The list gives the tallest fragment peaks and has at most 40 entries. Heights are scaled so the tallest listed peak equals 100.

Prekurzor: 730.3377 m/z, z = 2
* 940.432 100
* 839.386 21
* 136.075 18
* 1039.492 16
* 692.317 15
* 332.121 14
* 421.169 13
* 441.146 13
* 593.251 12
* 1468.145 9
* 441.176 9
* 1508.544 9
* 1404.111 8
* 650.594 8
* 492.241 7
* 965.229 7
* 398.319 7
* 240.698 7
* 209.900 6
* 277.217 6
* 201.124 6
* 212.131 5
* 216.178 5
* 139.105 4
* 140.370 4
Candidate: EGYAVTFVTDSDR, fairly confident, 90%
Modified residues: none
Elemental formula: C63H94N16O24
Calculated mass: 1458.6627 Da
Precursor error: -1.3 ppm
Bonds covered: 5 of 12
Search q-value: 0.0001
Observed mass: 1458.661 Da
Order taken from the database: E1-A4, T9-R13
Marked peaks:
| m/z | ion |
|---|---|
| 593.251 | y5+ |
| 692.317 | y6+ |
| 839.386 | y7+ |
| 940.432 | y8+ |
| 1039.492 | y9+ |
| 421.169 | b4+ |
| 332.121 | b3-H2O+ |
| 201.124 | internal VT |
| 136.075 | Imm-Y |

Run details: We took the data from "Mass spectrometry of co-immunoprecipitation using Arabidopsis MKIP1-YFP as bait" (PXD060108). This sample is of Arabidopsis thaliana origin. Recorded for this sample: strain: Col-0; extract: anti-YFP co-immunoprecipitate. The protease here was trypsin. Spectra were acquired on Q Exactive. Note that fragments of known charge are reported as if singly charged.